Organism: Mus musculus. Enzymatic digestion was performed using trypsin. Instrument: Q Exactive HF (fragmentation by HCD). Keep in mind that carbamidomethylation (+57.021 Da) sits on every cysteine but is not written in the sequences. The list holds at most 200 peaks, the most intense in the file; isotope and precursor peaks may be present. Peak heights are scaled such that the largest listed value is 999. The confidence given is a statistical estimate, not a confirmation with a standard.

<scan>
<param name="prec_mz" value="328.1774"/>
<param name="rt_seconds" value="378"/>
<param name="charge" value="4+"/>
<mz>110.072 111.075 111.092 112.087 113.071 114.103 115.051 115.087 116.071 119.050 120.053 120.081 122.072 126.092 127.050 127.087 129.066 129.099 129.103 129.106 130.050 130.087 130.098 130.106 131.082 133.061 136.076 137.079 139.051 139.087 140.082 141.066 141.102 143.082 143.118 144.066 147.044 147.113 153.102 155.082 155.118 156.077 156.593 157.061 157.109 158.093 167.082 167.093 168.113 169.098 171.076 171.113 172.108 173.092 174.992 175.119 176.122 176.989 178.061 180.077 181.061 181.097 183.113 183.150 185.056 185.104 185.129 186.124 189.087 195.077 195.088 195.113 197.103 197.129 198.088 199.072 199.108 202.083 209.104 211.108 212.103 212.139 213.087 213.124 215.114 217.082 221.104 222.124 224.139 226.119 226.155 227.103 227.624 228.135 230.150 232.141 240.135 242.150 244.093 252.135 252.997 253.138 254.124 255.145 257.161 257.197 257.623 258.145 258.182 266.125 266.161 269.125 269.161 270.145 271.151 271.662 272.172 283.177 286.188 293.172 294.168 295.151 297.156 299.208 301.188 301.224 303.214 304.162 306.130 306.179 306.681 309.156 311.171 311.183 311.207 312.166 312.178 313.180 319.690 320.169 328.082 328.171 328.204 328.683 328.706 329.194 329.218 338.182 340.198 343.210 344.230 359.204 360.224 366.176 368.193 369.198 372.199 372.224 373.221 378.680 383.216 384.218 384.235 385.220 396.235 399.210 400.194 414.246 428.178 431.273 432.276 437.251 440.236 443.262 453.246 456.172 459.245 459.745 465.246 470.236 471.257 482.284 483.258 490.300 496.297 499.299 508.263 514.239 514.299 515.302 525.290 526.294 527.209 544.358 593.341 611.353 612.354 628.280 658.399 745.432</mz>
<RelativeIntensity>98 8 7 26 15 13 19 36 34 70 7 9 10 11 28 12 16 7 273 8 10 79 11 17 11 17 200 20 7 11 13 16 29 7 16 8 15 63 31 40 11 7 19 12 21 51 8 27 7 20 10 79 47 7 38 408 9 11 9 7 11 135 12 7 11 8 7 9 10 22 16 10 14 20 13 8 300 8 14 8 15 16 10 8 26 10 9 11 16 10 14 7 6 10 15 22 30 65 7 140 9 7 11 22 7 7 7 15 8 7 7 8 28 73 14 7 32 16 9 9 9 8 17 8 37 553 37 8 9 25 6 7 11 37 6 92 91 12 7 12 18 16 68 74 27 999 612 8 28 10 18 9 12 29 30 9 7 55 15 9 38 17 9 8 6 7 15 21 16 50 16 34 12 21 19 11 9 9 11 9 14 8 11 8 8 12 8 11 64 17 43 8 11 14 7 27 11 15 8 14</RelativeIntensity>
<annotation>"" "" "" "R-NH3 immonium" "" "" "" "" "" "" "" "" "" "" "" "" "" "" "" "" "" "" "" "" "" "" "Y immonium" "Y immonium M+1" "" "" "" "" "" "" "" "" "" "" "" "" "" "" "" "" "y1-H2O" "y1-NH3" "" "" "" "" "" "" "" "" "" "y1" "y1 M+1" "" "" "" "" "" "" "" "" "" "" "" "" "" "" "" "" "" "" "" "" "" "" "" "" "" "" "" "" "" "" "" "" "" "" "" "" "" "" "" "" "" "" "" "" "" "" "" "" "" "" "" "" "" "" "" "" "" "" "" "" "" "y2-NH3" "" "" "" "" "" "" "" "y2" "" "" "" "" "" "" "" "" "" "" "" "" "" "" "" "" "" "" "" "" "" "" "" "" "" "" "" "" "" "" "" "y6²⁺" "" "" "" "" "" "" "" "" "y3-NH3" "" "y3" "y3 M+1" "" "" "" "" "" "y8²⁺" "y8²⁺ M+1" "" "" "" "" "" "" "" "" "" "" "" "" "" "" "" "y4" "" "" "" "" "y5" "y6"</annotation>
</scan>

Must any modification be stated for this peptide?
None to report.

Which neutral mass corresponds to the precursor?
From (m/z − 1.00728) × 4 we get 1308.680 Da.

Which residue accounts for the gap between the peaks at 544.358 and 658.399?
The spacing comes out at 114.041. That corresponds to asparagine (N), residue mass 114.043.

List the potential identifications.
YTKGDSNIQKR (very strong, 99%)

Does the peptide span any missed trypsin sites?
Count: 2. Location: after K3 and K10.